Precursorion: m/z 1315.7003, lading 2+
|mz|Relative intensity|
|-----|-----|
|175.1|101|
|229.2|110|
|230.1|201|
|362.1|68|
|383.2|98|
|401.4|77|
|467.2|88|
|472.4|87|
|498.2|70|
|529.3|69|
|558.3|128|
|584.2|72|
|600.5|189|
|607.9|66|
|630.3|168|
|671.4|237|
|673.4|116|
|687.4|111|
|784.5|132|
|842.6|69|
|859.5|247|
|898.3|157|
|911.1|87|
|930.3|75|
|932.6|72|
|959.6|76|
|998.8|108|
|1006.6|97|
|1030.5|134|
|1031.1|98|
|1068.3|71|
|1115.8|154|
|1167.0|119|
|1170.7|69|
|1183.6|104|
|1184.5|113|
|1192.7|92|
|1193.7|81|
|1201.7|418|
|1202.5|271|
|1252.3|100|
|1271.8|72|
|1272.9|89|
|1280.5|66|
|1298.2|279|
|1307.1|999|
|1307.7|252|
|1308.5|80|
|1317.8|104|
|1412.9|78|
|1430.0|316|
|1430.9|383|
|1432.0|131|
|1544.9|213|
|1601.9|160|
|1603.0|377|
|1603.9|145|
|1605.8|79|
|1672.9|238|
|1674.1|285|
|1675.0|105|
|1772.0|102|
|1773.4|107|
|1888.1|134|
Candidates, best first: {"EVATKTNDVAGDGTTTATLLAQAIIR": "99%"}
PTMs: none | Molecular formula: C111H192N32O41 | Calculated mass: 2629.3923 Da | Precursor error: -2.4 ppm | Share of listed intensity explained: 52% | Taxon: Ruminiclostridium cellulolyticum | Order taken from the database: E1-V2, A3-K5, N7-D8, G13-T14, T16-A17, T18-L19, A23-I25
Peak labels: 175.1: y1, 229.2: b2, 383.2: b4-H2O or y3-H2O, 472.4: y4, 529.3: b5, 600.5: y5, 630.3: b6, 671.4: y6, 784.5: y7, 842.6: b8-NH3, 859.5: b8, 998.8: y9, 1068.3: b11-H2O, 1115.8: y22(2+) or b23(2+), 1170.7: y11, 1183.6: b12-H2O, 1184.5: b12-NH3, 1192.7: y24-H2O(2+), 1201.7: b12 or y24(2+), 1271.8: y12, 1307.1: p-H2O(2+), 1412.9: y14-NH3, 1430.0: y14, 1544.9: y15, 1601.9: y16, 1672.9: y17, 1674.1: y17 M+1, 1772.0: y18

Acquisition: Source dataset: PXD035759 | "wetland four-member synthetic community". Conditions of this sample: organism: Ruminiclostridium cellulolyticum + Desulfovibrio vulgaris + Methanospirillum hungatei + Methanosaeta concilii; strain: H10 + Hildenborough + JF-1 + GP6; material: cells (quad-culture cell pellet); medium: modified VM medium with 10 g/L cellulose. The proteins had been digested by trypsin. MS instrument: LTQ Orbitrap Elite | fragmentation: HCD. Low-resolution MS/MS; allow 0.5 m/z on fragment masses.